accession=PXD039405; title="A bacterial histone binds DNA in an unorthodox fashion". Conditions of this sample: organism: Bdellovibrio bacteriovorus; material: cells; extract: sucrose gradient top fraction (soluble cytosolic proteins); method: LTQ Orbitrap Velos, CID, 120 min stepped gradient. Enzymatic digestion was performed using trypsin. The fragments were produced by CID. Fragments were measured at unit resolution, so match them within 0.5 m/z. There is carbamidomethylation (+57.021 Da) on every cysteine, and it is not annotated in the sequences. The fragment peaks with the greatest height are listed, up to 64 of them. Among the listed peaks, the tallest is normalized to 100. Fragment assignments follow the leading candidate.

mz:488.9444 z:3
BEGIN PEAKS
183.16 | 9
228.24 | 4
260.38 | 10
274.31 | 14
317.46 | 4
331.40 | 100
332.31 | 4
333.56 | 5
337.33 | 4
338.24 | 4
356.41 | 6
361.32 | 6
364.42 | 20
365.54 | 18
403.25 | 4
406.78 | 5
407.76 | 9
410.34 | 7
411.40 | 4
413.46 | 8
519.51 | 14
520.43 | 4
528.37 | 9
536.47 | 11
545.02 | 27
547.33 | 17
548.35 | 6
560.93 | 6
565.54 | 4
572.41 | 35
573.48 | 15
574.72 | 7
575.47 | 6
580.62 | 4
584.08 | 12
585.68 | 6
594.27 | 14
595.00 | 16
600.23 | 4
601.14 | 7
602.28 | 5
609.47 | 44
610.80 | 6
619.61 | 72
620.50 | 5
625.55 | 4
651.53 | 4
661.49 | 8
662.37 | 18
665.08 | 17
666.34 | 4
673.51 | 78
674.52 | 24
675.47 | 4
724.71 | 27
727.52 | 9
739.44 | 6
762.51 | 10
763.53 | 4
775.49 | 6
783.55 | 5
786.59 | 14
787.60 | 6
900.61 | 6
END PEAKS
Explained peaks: 260.38 (y2 +LK), 572.41 (y5 +VNV), 673.51 (y6 +T), 337.33 (y6 2+), 786.59 (y7 +I), 900.61 (y8 +N), 519.51 (y9 2+ +H), 584.08 (y10 2+ +E), 619.61 (y11 2+ +A), 228.24 (b2 +QV), 410.34 (b4-H2O), 547.33 (b5-H2O), 331.40 (b6-H2O 2+), 545.02 (b10-H2O 2+), 573.48 (y5 M+1), 674.52 (y6 M+1), 787.60 (y7 M+1)
Potential peptides: {"QVAEHNITVNVLK": "firm"}
Mods: none; Mass error: +1.2 ppm; Intensity explained: 52%; Backbone bonds with an ion: 8 of 12; Measured neutral mass: 1463.811 Da; Residues the ladder does not order: Q1-V2, V9-V11, L12-K13